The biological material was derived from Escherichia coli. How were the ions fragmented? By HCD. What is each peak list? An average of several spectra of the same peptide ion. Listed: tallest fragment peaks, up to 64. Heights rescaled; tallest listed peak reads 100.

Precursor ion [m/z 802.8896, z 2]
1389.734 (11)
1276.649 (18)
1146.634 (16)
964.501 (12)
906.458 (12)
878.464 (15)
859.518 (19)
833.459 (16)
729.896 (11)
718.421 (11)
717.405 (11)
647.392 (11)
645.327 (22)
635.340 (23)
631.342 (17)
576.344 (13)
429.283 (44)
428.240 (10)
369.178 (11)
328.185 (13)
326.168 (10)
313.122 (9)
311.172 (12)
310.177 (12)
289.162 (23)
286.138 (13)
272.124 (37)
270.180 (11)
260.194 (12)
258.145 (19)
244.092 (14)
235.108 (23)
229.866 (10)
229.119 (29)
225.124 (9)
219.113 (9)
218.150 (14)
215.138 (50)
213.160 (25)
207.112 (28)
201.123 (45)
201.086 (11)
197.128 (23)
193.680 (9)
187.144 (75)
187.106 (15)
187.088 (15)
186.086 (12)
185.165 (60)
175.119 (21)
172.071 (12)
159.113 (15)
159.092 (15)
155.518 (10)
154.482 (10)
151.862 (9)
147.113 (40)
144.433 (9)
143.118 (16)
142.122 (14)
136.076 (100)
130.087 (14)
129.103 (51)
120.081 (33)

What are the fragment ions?
147.113 is y1+, 429.283 is y4+, 576.344 is y5+, 647.392 is y6+, 833.459 is y7+, 964.501 is y8+, 235.108 is b2+, 129.103 is y1-H2O+, 130.087 is y1-NH3+, 207.112 is a2+, 120.081 is imm(F), 136.076 is imm(Y), 159.092 is imm(W)

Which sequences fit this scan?
  AYYGWMWAFPGKK | high, 99%

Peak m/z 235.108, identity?
m/z 235.108 is labelled b2+, which refers to the first 2 residues (AY), charge 1+.

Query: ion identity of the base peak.
mz=136.076; ion=imm(Y); description=the immonium ion of tyrosine

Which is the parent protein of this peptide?
1,4-alpha-glucan branching enzyme GlgB (glgB, P07762), residues 552 to 564.